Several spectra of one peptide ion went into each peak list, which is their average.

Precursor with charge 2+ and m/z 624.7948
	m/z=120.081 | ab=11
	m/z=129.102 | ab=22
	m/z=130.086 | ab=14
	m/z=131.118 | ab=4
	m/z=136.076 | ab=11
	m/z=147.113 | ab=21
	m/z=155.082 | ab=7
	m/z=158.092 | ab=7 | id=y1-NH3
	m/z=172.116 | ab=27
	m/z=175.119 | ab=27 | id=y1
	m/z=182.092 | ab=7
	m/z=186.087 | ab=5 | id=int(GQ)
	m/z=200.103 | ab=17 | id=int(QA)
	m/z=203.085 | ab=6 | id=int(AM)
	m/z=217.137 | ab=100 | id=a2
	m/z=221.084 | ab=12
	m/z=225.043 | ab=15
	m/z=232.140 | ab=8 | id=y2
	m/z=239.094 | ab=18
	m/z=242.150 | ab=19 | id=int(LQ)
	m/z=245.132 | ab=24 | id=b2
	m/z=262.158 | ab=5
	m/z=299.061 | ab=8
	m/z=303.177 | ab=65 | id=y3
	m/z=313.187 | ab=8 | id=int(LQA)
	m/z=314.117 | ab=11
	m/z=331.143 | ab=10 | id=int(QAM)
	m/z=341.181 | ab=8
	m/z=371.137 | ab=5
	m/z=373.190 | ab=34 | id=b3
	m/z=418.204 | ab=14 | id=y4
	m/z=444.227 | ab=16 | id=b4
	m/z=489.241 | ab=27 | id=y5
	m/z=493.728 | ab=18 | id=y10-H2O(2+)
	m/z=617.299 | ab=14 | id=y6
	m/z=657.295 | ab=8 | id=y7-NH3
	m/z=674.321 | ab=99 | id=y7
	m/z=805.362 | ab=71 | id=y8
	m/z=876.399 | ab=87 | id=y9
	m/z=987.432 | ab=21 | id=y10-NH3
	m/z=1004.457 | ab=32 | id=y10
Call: MLQAMGQADAGR 99%
Modified residues: none | Chemical formula: C49H85N17O17S2 | Matched intensity: 78% | Bond coverage: 10 of 11 | Species: Escherichia coli

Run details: Biological source: Escherichia coli. Fragment ions were generated by HCD.